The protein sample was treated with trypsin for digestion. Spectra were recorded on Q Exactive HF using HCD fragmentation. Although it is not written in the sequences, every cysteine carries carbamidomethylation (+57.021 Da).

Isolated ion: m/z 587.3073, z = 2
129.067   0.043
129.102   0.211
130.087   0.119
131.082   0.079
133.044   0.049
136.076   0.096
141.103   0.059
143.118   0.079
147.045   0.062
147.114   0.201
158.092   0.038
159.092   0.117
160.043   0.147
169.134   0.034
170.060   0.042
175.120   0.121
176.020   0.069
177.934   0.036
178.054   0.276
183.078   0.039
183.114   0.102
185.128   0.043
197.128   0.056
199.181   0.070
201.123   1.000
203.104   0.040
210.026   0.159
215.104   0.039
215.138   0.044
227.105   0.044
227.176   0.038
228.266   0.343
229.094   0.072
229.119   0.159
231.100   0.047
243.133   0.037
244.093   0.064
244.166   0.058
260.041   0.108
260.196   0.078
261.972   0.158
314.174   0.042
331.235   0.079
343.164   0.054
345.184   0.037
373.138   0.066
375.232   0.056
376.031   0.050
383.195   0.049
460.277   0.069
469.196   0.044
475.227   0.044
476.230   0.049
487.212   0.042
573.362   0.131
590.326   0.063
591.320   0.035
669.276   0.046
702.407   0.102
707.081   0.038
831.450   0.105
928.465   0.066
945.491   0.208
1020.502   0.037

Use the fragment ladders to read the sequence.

With m/z 587.3073 and charge 2+, the precursor has a neutral mass of 1172.600 Da.

y ions in order from the C-terminus, measured from water plus a proton (19.018):
y1 147.114: +128.096 = K
y2 260.196: +113.082 = L/I
y3 331.235: +71.039 = A
y4 460.277: +129.042 = E
y5 573.362: +113.085 = L/I
y6 702.407: +129.045 = E
y7 831.450: +129.043 = E
y8 945.491: +114.041 = N
The last y ion falls 228.12 short of MH+, which corresponds to maybe D + L/I, or E + V; order not shown

b series (read from the N-terminus; start 1.007, a proton):
b2 229.119: +228.112 = maybe D + L/I, or E + V, or M + P; order not shown
b3 343.164: +114.045 = N

Sequence with mass gaps: <gap 228.112>NEELEALK. Each L may be isoleucine.

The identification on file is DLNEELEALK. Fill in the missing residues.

- DL: calculated 228.111, observed 228.112
The whole peptide comes to 1172.592 Da, against 1172.600 measured.

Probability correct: 0.99
Marked peaks: 147.114 is y_1; 260.196 is y_2; 331.235 is y_3; 460.277 is y_4; 573.362 is y_5; 702.407 is y_6; 831.450 is y_7; 945.491 is y_8; 229.119 is b_2; 343.164 is b_3; 129.102 is y_1-H2O; 130.087 is y_1-NH3; 928.465 is y_8-NH3; 201.123 is a_2; 314.174 is int LEA; 373.138 is int NEE